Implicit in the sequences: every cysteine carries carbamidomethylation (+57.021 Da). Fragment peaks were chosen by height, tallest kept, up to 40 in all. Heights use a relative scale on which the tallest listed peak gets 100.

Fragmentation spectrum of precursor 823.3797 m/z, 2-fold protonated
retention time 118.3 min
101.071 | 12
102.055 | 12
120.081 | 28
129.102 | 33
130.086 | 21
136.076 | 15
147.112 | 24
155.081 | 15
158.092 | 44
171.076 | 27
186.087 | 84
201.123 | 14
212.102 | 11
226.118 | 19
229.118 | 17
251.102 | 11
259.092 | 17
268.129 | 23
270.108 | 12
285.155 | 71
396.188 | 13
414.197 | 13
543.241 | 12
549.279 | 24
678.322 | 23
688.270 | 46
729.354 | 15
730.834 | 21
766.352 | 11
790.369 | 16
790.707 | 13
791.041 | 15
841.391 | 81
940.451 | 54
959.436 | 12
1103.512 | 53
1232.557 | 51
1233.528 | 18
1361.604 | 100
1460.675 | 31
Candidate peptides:
1) NAVEEYVYEMRDK (near certain, 99%)
Modifications: none; Chemical formula: C71H108N18O25S; Error: -0.3 ppm; Share of listed intensity explained: 76%; Cleavages seen: 10 of 12; From protein: Heat shock 70 kDa protein 4 (HSPA4, P34932); Position in protein: 619-631; Taxon: Homo sapiens; Measured neutral mass: 1644.745 Da
Peak labels: [(147.112, "y1"), (549.279, "y4"), (678.322, "y5"), (841.391, "y6"), (940.451, "y7"), (1103.512, "y8"), (1232.557, "y9"), (1361.604, "y10"), (1460.675, "y11"), (730.834, "y11++"), (766.352, "y12++"), (186.087, "b2"), (285.155, "b3"), (414.197, "b4"), (543.241, "b5"), (129.102, "y1-H2O"), (130.086, "y1-NH3"), (268.129, "b3-NH3"), (396.188, "b4-H2O"), (158.092, "a2"), (201.123, "internal VE-CO"), (229.118, "internal VE"), (259.092, "internal EE"), (102.055, "imm(E)"), (136.076, "imm(Y)")]

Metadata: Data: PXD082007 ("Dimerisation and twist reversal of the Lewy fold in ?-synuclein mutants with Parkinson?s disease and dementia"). The material is from Homo sapiens. Recorded for this sample: material: brain; extract: sarkosyl-insoluble fraction; method: label-free LC-MS/MS, Q Exactive Plus. The protein sample was treated with trypsin for digestion. Fragmented using HCD.